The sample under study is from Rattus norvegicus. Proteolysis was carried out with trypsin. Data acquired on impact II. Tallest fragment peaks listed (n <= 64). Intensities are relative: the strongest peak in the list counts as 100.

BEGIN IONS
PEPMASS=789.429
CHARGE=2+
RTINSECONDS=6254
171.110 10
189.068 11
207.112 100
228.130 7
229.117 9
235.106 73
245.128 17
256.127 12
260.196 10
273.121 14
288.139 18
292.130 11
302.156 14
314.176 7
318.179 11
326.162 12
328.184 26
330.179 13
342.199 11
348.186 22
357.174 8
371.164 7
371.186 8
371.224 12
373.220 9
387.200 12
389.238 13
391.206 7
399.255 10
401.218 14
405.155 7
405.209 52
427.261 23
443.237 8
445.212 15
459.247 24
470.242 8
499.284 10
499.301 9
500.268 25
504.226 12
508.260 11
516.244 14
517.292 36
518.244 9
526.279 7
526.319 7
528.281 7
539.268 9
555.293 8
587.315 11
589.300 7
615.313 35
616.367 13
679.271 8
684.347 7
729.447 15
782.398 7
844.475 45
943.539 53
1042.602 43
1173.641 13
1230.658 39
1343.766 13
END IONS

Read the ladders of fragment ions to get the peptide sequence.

The 2+ precursor at m/z 789.429 corresponds to a neutral mass of 1576.843 Da.

y series, C-terminal residue first, counted from water plus a proton (19.018):
y2 260.196: +241.178 = a gap consistent with K + L/I
y3 389.238: +129.042 = E
y4 517.292: +128.054 = Q
y5 616.367: +99.075 = V
y6 729.447: +113.080 = L/I
y7 844.475: +115.028 = D
y8 943.539: +99.064 = V
y9 1042.602: +99.063 = V
y10 1173.641: +131.039 = M
y11 1230.658: +57.017 = G
From the last y ion to the whole peptide (MH+): 347.19 = an unread stretch

b ions: N-terminus first, starting mass one proton (1.007):
b2 235.106: +234.099 = a gap consistent with A + Y, or F + S, or H + P
b3 348.186: +113.080 = L/I
b4 405.209: +57.023 = G

That gives <gap 234.099>LGMVVDLVQE<gap 241.178>; these steps do not settle the rest. L = Leu or Ile.

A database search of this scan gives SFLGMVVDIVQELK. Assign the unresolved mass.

The gap of 234.099 is SF, calculated 234.100.
The gap of 241.178 is LK, calculated 241.179.
Total: 1576.853 Da calculated, 1576.843 Da from the precursor.

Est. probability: 99%
Fragment ions: 171.110: int LG | 189.068: int GM | 207.112: a2 | 229.117: int DI | 235.106: b2 | 260.196: y2 | 318.179: int FLG | 328.184: int VDI | 330.179: b3-H2O | 348.186: b3 | 357.174: int VQE | 371.186: int QEL | 371.224: y3-H2O | 387.200: b4-H2O | 389.238: y3 | 401.218: int LGMV | 405.209: b4 | 499.284: y4-H2O | 500.268: y4-NH3 | 517.292: y4 | 518.244: b5-H2O | 587.315: y10²⁺ | 616.367: y5 | 729.447: y6 | 844.475: y7 | 943.539: y8 | 1042.602: y9 | 1173.641: y10 | 1230.658: y11 | 1343.766: y12